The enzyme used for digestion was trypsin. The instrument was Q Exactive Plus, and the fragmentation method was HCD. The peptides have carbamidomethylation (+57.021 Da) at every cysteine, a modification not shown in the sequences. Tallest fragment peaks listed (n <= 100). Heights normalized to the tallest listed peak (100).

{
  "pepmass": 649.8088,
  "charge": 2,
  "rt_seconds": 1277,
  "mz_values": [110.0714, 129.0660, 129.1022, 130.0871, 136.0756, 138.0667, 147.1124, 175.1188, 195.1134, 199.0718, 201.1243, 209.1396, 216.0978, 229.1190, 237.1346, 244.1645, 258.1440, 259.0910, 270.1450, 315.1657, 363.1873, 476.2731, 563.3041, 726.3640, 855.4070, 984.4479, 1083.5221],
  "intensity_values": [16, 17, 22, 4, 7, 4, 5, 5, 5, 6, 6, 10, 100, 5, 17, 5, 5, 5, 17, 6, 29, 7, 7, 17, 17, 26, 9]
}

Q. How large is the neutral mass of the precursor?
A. It comes to 1297.603 Da, via (m/z − 1.00728) × 2.

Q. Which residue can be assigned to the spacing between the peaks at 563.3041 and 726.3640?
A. With a residue mass of 163.0633, tyrosine (Y) matches the gap of 163.0599.

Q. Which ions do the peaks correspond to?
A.
- y1, 147.11
- y3, 363.19
- y4, 476.27
- y5, 563.30
- y6, 726.36
- y7, 855.41
- y8, 984.45
- y9, 1083.52
- b2, 216.10
- b3, 315.17
- y1-H2O, 129.10
- y1-NH3, 130.09
- y2-H2O, 258.14
- b2-NH3, 199.07
- internal SI, 201.12
- internal VE, 229.12
- internal EE, 259.09
- imm. Y, 136.08

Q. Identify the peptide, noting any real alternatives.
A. TNVEEYSISEK (prob. 0.99)

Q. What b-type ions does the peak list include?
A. b2 and b3.